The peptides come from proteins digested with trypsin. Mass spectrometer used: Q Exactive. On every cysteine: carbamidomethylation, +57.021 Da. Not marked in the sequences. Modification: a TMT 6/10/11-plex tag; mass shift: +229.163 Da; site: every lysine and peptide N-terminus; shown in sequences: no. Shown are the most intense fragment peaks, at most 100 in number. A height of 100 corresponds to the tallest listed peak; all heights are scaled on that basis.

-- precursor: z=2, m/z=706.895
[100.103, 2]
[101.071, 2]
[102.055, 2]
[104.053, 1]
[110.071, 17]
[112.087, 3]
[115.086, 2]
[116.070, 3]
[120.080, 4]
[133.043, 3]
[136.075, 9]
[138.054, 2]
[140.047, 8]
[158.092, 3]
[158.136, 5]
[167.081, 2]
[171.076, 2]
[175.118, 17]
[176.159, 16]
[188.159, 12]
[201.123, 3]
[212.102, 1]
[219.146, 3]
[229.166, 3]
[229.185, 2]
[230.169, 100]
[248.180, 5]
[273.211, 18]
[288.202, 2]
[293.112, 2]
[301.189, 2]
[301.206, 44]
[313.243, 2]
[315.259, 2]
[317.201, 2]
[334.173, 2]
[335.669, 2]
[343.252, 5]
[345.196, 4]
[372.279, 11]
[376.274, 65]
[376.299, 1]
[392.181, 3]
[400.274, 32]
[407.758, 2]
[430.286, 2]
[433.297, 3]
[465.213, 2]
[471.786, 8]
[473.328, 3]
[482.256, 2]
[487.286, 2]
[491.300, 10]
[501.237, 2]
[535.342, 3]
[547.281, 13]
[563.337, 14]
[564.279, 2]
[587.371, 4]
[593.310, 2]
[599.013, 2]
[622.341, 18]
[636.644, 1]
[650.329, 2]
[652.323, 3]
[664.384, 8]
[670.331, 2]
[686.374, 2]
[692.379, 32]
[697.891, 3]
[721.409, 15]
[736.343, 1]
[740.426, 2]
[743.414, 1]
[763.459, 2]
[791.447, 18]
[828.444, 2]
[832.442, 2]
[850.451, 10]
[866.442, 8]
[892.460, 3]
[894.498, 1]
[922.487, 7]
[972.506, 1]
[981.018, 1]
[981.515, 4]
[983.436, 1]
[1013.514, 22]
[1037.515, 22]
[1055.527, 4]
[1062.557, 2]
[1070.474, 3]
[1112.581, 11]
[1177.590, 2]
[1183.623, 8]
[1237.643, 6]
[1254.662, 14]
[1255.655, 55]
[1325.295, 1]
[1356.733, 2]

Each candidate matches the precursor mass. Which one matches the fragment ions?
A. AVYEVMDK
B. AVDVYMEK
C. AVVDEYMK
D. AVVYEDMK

Choice A, AVYEVMDK. Looking at matched b and y ions, we get 14 for A, 6 for B, 7 for C and 8 for D.

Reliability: confident
Annotation: 376.274 is y1+ | 491.300 is y2+ | 622.341 is y3+ | 721.409 is y4+ | 850.451 is y5+ | 1013.514 is y6+ | 1112.581 is y7+ | 301.206 is b1+ | 400.274 is b2+ | 563.337 is b3+ | 692.379 is b4+ | 791.447 is b5+ | 922.487 is b6+ | 1037.515 is b7+ | 832.442 is y5-H2O+ | 273.211 is a1+ | 372.279 is a2+ | 535.342 is a3+ | 664.384 is a4+ | 894.498 is a6+ | 697.891 is p-H2O++ | 293.112 is int YE | 392.181 is int VYE | 102.055 is imm E | 104.053 is imm M | 136.075 is imm Y | 230.169 is cleaved tag